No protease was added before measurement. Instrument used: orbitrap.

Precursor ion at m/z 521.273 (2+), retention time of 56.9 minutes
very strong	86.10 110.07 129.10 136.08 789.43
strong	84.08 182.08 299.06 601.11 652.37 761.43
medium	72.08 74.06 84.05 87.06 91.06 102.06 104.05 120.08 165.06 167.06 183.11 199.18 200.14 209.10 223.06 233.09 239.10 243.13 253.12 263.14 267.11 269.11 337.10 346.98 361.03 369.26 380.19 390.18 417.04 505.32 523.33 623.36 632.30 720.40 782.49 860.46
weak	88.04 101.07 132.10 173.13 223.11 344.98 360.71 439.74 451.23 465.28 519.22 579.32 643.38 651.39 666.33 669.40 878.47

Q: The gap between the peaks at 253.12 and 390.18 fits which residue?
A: A difference of 137.06 is observed; it matches histidine (H), residue mass 137.06.

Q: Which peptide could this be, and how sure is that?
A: [-17.0265]-QVAKLEHAY (firm)

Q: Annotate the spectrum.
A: y1 (182.08), y2 (253.12), y3 (390.18), y4 (519.22), y5 (632.30), b5 (523.33), b6 (652.37), b7 (789.43), b8 (860.46), b5-H2O (505.32), a1 (84.05), a2 (183.11), int AK (200.14), int HA (209.10), int LE (243.13), int EH (267.11), int LEH (380.19), int LEHA (451.23), V immonium (72.08), K-NH3 immonium (84.08), L/I immonium (86.10), Q immonium (101.07), E immonium (102.06), H immonium (110.07), Y immonium (136.08)